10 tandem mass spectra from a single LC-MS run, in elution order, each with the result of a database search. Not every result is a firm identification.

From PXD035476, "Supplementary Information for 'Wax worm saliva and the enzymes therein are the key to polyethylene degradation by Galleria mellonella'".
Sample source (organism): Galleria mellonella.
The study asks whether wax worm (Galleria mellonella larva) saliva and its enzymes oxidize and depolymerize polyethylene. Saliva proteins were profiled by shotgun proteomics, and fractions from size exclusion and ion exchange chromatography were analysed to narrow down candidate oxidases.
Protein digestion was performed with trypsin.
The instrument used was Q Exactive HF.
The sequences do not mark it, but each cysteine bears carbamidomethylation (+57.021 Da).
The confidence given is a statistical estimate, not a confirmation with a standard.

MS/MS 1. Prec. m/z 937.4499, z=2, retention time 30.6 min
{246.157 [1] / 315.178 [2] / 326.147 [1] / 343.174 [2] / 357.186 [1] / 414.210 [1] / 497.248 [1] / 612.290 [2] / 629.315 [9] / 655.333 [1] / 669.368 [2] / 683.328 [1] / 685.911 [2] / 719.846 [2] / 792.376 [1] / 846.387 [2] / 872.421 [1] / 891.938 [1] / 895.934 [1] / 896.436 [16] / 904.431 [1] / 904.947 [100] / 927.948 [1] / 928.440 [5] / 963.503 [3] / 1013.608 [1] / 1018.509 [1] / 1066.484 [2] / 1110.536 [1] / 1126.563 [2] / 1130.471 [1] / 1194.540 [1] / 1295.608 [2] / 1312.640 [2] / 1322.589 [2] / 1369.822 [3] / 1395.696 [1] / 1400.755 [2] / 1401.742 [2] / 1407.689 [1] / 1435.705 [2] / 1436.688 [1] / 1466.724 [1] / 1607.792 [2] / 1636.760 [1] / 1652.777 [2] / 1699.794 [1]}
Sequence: RGEAM[+15.9949]WYGYQQLQAR picked at isotope +1
Match confidence: 90%
Other candidates: none
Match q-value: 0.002
Marked peaks:
246.157 → y2+
963.503 → y8+
1126.563 → y9+
1312.640 → y10+
343.174 → b3+
414.210 → b4+
1130.471 → b9+
357.186 → y3-NH3+
1295.608 → y10-NH3+
1466.724 → y12-CH4SO+
1652.777 → y14-CH4SO+
326.147 → b3-NH3+
497.248 → b5-CH4SO+
683.328 → b6-CH4SO+
846.387 → b7-CH4SO+
1194.540 → b10-CH4SO+
1322.589 → b11-CH4SO+
315.178 → a3+
904.947 → parent-CH4SO++
927.948 → parent-H2O++
928.440 → parent-NH3++

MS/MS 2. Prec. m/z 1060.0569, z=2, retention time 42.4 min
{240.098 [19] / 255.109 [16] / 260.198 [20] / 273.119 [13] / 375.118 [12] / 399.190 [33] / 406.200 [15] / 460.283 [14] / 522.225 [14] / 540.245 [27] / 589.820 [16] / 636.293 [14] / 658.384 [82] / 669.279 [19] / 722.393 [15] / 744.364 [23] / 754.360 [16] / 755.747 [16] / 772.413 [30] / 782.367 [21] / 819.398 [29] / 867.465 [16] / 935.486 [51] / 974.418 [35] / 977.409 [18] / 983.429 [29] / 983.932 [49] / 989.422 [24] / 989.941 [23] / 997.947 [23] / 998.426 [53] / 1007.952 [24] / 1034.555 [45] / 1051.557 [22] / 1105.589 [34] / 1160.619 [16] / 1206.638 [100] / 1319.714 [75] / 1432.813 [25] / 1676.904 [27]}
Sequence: EQGKN[+0.9840]ELITAVYNPTAEIK
Match confidence: 90%
Other candidates: none
Mass error: +7.0 ppm
Marked peaks:
260.198 → y2+
460.283 → y4+
658.384 → y6+
772.413 → y7+
935.486 → y8+
1034.555 → y9+
1105.589 → y10+
1206.638 → y11+
1319.714 → y12+
1432.813 → y13+
1676.904 → y15+
240.098 → b2-H2O+
540.245 → b5-H2O+
669.279 → b6-H2O+
782.367 → b7-H2O+
1051.557 → parent-NH3++
399.190 → internal-PTAE

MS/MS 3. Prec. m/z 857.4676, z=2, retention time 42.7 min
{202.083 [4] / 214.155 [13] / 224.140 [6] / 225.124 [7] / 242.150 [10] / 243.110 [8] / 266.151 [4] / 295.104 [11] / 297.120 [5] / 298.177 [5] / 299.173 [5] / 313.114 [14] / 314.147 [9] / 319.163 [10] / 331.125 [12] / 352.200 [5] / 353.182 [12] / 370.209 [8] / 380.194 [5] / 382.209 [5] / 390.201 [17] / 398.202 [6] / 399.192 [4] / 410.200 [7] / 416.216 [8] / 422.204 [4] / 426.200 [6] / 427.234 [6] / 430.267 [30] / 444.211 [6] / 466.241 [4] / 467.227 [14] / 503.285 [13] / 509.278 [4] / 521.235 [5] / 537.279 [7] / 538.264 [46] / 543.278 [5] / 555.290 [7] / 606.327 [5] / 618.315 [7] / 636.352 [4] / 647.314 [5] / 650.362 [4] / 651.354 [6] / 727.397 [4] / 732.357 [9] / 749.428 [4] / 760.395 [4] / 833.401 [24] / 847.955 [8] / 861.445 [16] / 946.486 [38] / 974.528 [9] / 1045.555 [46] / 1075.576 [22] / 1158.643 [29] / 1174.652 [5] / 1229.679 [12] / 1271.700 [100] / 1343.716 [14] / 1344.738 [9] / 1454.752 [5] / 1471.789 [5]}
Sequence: QLQNAIVLTNDLAGDK picked at isotope +1
Match confidence: 99%
Other candidates: none
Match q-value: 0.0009
Marked peaks:
319.163 → y3+
390.201 → y4+
503.285 → y5+
618.315 → y6+
732.357 → y7+
833.401 → y8+
946.486 → y9+
1045.555 → y10+
1158.643 → y11+
1229.679 → y12+
1343.716 → y13+
1471.789 → y14+
242.150 → b2+
370.209 → b3+
555.290 → b5+
606.327 → y12-H2O++
1454.752 → y14-NH3+
727.397 → y14-H2O++
224.140 → b2-H2O+
225.124 → b2-NH3+
352.200 → b3-H2O+
353.182 → b3-NH3+
466.241 → b4-H2O+
467.227 → b4-NH3+
537.279 → b5-H2O+
538.264 → b5-NH3+
650.362 → b6-H2O+
651.354 → b6-NH3+
749.428 → b7-H2O+
214.155 → a2+
847.955 → parent-H2O++
243.110 → internal-QN
299.173 → internal-NAI
313.114 → internal-TND-H2O
314.147 → internal-QNA
331.125 → internal-TND
427.234 → internal-LQNA
444.211 → internal-LTND

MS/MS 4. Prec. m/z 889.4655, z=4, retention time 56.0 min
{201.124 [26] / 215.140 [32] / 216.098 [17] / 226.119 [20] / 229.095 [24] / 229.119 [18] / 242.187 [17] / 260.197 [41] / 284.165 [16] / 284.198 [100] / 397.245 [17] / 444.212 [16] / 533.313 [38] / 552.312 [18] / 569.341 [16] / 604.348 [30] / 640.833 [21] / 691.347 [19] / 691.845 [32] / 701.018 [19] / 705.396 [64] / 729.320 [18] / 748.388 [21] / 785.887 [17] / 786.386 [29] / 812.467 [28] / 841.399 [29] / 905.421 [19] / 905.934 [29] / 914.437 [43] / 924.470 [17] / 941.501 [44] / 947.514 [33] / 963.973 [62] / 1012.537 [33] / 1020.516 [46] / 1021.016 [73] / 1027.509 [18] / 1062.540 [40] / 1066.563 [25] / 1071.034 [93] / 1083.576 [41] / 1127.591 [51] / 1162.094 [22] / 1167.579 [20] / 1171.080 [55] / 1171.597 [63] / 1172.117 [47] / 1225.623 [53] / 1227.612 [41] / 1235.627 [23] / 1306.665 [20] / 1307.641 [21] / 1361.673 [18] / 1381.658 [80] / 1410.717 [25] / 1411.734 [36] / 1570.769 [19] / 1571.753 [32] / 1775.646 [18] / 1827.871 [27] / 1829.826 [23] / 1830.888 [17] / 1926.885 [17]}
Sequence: LKNNVGSVEAAQSLTLVEQCGKYDELTACIIK picked at isotope +3
Match confidence: 98%
Other candidates: none
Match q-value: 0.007
Marked peaks:
260.197 → y2+
533.313 → y4+
604.348 → y5+
705.396 → y6+
947.514 → y8+
1062.540 → y9+
1225.623 → y10+
1410.717 → y12+
1570.769 → y13+
785.887 → y13++
1827.871 → y15+
914.437 → y15++
963.973 → y16++
1020.516 → y17++
1071.034 → y18++
1127.591 → y19++
1171.080 → y20++
242.187 → b2+
569.341 → b5+
812.467 → b8+
941.501 → b9+
1012.537 → b10+
1083.576 → b11+
1411.734 → b14+
841.399 → y14-NH3++
905.421 → y15-H2O++
905.934 → y15-NH3++
1162.094 → y20-H2O++
1361.673 → y24-H2O++
552.312 → b5-NH3+
924.470 → b9-NH3+
1066.563 → b11-NH3+
640.833 → b13-H2O++
748.388 → b15-NH3++
201.124 → internal-SL
215.140 → internal-LT
216.098 → internal-QS
229.095 → internal-NN
229.119 → internal-VE
786.386 → y13++ iso1
1021.016 → y17++ iso1

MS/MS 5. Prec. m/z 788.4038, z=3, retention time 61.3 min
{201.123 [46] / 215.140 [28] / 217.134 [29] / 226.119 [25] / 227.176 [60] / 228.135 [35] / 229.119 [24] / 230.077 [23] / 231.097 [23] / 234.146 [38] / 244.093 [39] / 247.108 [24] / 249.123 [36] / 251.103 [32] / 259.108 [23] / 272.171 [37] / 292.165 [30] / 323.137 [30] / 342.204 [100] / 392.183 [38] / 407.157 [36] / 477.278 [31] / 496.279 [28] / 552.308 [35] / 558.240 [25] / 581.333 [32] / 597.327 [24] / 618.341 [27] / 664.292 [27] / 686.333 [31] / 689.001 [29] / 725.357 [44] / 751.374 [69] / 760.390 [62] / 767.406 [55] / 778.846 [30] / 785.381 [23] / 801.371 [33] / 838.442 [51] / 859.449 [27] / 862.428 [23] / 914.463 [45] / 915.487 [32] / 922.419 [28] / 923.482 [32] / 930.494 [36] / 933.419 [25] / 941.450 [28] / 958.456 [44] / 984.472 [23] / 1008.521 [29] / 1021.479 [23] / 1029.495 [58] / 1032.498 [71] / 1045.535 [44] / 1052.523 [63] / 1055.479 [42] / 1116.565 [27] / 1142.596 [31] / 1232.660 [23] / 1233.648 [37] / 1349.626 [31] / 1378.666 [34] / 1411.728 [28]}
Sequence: ALLPTEETKN[+0.9840]FADAVYTYVSK picked at isotope +2
Match confidence: 90%
Other candidates: none
Marked peaks:
234.146 → y2+
496.279 → y4+
597.327 → y5+
760.390 → y6+
930.494 → y8+
1045.535 → y9+
1116.565 → y10+
1378.666 → y12+
1032.498 → y18++

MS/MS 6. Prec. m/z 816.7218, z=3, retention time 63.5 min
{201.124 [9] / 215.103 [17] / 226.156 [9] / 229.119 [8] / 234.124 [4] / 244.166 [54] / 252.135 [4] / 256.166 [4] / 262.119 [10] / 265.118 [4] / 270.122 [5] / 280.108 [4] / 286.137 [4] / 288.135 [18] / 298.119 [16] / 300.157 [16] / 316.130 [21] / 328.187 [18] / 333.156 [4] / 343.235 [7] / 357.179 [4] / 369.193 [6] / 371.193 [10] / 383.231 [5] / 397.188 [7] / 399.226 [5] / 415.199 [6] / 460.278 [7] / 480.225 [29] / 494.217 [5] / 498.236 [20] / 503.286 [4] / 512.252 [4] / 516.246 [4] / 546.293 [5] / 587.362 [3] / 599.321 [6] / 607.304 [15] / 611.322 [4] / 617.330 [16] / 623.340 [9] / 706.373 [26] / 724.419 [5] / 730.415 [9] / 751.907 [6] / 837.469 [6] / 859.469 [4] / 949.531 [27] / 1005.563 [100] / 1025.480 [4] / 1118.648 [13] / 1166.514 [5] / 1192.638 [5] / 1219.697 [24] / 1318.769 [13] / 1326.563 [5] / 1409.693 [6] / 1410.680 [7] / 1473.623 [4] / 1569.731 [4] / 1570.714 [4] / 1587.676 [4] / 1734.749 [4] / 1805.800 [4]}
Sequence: VDLAAFNFCGCGWPQHMLVPK picked at isotope +1
Match confidence: 85%
Other candidates: VDLAAFN[+0.9840]FCGCGWPQHMLVPK (confidence 10%)
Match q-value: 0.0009
Marked peaks, assuming the first:
244.166 → y2+
343.235 → y3+
587.362 → y5+
724.419 → y6+
949.531 → y8+
1192.638 → y10+
1409.693 → y12+
1569.731 → y13+
215.103 → b2+
328.187 → b3+
399.226 → b4+
617.330 → b6+
226.156 → y2-H2O+
599.321 → b6-H2O+
256.166 → internal-LAA
300.157 → internal-DLA
333.156 → internal-AFN
371.193 → internal-DLAA
480.225 → internal-AFNF
494.217 → internal-PQHM
607.304 → internal-PQHML
706.373 → internal-PQHMLV

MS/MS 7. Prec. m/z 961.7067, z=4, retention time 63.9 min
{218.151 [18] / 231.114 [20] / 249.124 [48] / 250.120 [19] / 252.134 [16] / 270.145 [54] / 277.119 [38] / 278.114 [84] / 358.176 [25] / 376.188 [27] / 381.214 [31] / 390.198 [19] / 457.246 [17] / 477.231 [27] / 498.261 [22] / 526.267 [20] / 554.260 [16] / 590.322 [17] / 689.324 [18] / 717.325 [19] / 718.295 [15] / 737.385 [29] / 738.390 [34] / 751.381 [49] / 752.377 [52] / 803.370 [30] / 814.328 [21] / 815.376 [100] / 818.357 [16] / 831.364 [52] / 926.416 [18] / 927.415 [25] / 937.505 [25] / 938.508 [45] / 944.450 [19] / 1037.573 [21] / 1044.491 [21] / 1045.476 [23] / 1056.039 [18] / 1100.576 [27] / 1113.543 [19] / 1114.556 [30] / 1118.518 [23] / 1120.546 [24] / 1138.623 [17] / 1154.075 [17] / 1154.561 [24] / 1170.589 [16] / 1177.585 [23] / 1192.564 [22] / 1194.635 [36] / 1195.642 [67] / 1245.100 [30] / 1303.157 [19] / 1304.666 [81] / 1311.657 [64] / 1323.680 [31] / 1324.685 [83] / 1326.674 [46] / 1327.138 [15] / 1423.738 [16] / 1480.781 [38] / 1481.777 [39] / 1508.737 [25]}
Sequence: EFVVDNKPFGYPFDRPVTESYYFTQPNM[+15.9949]YFK picked at isotope +2
Match confidence: 50%
Other candidates: EFVVDN[+0.9840]KPFGYPFDRPVTESYYFTQPNM[+15.9949]YFK picked at isotope +1 (confidence 10%); another sequence or form (confidence 40%)
Marked peaks, assuming the first:
457.246 → y3+
815.376 → y6+
1044.491 → y8+
277.119 → b2+
376.188 → b3+
751.381 → y6-CH4SO+
926.416 → y7-NH3+
358.176 → b3-H2O+
1154.561 → b20-NH3++
249.124 → a2+
752.377 → y6-CH4SO+ iso1
927.415 → y7-NH3+ iso1

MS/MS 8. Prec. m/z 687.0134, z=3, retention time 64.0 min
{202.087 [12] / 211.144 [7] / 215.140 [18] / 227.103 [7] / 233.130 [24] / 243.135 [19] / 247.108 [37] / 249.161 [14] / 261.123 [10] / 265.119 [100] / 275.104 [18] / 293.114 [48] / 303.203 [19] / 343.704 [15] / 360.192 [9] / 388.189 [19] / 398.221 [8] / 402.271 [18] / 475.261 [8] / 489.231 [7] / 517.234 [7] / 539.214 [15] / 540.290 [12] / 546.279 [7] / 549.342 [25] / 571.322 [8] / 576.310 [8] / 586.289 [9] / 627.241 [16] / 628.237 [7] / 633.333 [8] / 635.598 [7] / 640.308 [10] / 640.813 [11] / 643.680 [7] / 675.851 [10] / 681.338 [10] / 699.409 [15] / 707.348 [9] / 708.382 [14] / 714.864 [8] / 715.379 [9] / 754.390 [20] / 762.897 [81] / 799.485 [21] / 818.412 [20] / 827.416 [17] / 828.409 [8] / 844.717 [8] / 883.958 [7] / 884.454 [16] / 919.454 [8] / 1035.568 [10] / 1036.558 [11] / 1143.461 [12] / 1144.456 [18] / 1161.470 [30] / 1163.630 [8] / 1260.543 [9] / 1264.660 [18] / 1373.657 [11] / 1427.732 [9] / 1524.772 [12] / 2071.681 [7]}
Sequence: EYLEPYTQDVLHFVGVK plus a sodium ion in place of a proton (+21.982 Da), site not determined
Match confidence: 90%
Other candidates: none
Marked peaks:
303.203 → y3+
402.271 → y4+
549.342 → y5+
343.704 → y6++
799.485 → y7+
1035.568 → y9+
1163.630 → y10+
1264.660 → y11+
1427.732 → y12+
1524.772 → y13+
762.897 → y13++
827.416 → y14++
883.958 → y15++
293.114 → b2+
1161.470 → b9+
1260.543 → b10+
754.390 → y13-NH3++
818.412 → y14-H2O++
275.104 → b2-H2O+
388.189 → b3-H2O+
517.234 → b4-H2O+
1143.461 → b9-H2O+
1144.456 → b9-NH3+
265.119 → a2+
681.338 → parent-NH3+++
215.140 → internal-LE-CO
227.103 → internal-EP
233.130 → internal-PY-CO
243.135 → internal-LE
261.123 → internal-PY
398.221 → internal-LHF
627.241 → internal-PYTQD[+21.9819]

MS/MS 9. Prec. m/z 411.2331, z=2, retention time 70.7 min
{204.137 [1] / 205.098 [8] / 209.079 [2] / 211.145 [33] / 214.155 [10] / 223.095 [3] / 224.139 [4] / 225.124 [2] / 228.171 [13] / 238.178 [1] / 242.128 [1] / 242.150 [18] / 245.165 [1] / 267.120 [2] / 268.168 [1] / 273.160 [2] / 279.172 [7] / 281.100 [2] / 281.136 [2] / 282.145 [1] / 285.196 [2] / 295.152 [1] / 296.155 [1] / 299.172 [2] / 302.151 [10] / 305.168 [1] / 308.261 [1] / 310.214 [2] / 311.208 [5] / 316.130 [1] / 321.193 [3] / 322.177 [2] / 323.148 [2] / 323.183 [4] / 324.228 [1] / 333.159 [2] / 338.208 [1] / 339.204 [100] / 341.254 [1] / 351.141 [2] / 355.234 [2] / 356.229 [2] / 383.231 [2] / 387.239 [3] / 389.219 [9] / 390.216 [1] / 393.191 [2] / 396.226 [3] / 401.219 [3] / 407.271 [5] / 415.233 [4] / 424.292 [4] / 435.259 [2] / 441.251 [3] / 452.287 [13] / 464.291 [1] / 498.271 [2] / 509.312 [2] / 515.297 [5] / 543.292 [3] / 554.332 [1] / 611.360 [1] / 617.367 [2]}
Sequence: unidentified

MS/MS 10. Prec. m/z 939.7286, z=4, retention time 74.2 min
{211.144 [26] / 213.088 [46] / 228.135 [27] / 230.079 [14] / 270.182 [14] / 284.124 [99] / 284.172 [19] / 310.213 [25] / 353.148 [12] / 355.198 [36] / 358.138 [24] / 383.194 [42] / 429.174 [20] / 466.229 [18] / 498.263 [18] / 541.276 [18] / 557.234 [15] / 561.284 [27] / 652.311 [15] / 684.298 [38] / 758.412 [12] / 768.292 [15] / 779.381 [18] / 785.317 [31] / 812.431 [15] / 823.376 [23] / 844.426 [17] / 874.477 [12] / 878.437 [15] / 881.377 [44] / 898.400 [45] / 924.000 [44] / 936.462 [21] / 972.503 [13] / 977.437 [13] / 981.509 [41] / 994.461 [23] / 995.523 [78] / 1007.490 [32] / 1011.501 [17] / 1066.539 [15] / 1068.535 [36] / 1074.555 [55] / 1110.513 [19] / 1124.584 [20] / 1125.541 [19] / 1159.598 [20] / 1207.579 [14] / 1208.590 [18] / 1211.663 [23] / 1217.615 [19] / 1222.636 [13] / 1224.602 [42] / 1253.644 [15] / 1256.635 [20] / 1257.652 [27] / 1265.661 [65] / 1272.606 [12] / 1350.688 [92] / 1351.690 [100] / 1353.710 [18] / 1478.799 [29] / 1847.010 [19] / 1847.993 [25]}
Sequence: NDQAQNNLLNVPDAVWN[+0.9840]GPTIKPFVALFDNYHK picked at isotope +2
Match confidence: 90%
Other candidates: none
Marked peaks:
284.172 → y2+
561.284 → y4+
823.376 → y6+
936.462 → y7+
1007.490 → y8+
1253.644 → y10+
1350.688 → y11+
1478.799 → y12+
1847.010 → y16+
924.000 → y16++
981.509 → y17++
1074.555 → y18++
1159.598 → y20++
1265.661 → y22++
1066.539 → y28+++
230.079 → b2+
358.138 → b3+
429.174 → b4+
557.234 → b5+
785.317 → b7+
898.400 → b8+
1011.501 → b9+
1125.541 → b10+
1224.602 → b11+
972.503 → y17-H2O++
1208.590 → y21-NH3++
1256.635 → y22-H2O++
768.292 → b7-NH3+
881.377 → b8-NH3+
994.461 → b9-NH3+
1207.579 → b11-NH3+
213.088 → internal-PD
228.135 → internal-NL
284.124 → internal-PDA
383.194 → internal-VPDA
684.298 → internal-PDAVWN[+0.9840]
1351.690 → y11+ iso1